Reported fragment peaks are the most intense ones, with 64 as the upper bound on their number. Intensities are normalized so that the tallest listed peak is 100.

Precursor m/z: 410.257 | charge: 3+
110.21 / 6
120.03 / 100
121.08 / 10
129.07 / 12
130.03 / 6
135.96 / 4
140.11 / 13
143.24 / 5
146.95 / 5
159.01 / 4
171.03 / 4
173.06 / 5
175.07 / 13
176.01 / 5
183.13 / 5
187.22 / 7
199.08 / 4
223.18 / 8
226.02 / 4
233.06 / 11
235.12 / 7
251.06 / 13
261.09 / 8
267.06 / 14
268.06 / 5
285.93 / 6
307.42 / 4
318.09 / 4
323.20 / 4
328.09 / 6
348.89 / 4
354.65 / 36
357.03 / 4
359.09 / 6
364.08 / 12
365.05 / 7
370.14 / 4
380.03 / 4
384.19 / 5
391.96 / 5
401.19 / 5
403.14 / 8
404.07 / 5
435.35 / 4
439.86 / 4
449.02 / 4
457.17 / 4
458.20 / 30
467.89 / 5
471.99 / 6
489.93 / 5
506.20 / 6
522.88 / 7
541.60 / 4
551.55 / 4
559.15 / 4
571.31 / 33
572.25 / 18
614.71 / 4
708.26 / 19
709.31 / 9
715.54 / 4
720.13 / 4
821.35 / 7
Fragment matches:
120.03	immonium F
175.07	y1
267.06	a2
354.65	y6++
384.19	y3-NH3
401.19	y3
458.20	y4
467.89	y8++
571.31	y5
708.26	y6
709.31	y6 isotope
821.35	y7
Call: FFLLHLGLLR
Probability: 99%
Theoretical neutral mass: 1227.7492 Da
Explained intensity: 47%
Bond coverage: 7 of 9
Source protein: 5'-3' exoribonuclease 1 (pcm, Q9XZU2)
Position in protein: 243-252
Protein's organism: Drosophila melanogaster
Order not fixed by the main ion series: none

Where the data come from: Species listed for the study: Drosophila melanogaster and Homo sapiens. Protease: trypsin. Source instrument: Orbitrap Fusion. Fragment m/z values are accurate only to about 0.5.